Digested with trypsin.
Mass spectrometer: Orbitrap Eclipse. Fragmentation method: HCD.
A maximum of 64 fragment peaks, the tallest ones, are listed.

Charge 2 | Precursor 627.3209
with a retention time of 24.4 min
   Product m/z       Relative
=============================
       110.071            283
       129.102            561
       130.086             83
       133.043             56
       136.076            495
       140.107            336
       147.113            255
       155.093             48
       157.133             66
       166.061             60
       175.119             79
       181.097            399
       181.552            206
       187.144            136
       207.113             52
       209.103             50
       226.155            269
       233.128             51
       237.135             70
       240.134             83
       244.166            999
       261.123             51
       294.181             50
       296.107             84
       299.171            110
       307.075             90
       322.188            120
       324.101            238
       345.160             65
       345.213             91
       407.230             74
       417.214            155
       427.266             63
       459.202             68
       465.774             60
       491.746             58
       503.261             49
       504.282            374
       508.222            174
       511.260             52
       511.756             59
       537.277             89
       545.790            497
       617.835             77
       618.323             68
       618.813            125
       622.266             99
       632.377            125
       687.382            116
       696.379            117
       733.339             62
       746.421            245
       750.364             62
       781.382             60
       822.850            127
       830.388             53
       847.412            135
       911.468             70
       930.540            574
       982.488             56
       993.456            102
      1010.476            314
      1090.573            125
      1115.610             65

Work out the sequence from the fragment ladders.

The precursor at m/z 627.3209, charge 2+, has a neutral mass of 1252.627 Da.

y series, read from the C-terminus, beginning at water plus a proton (19.018):
y1 147.113: +128.095 = K
y2 244.166: +97.053 = P
y3 407.230: +163.064 = Y
y4 504.282: +97.052 = P
y5 632.377: +128.095 = K
y6 746.421: +114.044 = N
y? 930.540: +184.119 = maybe A + L/I; order not shown
y? 1090.573: +160.033 = C(+57.02)
MH+ - last y ion: 163.06 = Y

Take a proton (1.007) as the start and read the b series from the N-terminus:
b2 324.101: +323.094 = maybe C(+57.02) + Y; order not shown
b? 508.222: +184.121 = maybe A + L/I; order not shown
b? 622.266: +114.044 = N
b? 750.364: +128.098 = K
b? 847.412: +97.048 = P
b? 1010.476: +163.064 = Y
From the last b ion to the whole peptide (MH+ - H2O): 225.15 = maybe K + P; order not shown

These steps get as far as YC(cam)[184.121]NKPYPK, leaving the gaps open.

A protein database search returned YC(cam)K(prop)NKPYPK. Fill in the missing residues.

184.121: K(prop), 184.121 by calculation
Total: 1252.627 Da calculated, 1252.627 Da from the precursor.

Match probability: 0.90
Labelled peaks:
244.166: y(2)
930.540: y(7)
129.102: y(1)-H2O
545.790: y(8)++
136.076: imm. Y
504.282: y(4)
1010.476: b(7)
226.155: y(2)-H2O
147.113: y(1)
746.421: y(6)
324.101: b(2)
508.222: b(3)
847.412: b(6)
618.813: prec-NH3++
1090.573: y(8)
632.377: y(5)
299.171: int(K(prop)N)
993.456: b(7)-NH3
622.266: b(4)
537.277: y(8)-NH3++
296.107: a(2)
130.086: y(1)-NH3
407.230: y(3)
459.202: int(C(cam)K(prop)N)
345.160: int(C(cam)K(prop))
427.266: int(K(prop)NK)
733.339: b(5)-NH3
750.364: b(5)
465.774: y(7)++
133.043: imm. C(cam)
982.488: a(7)
830.388: b(6)-NH3
233.128: int(PY-CO)
261.123: int(PY)
503.261: int(NKPY)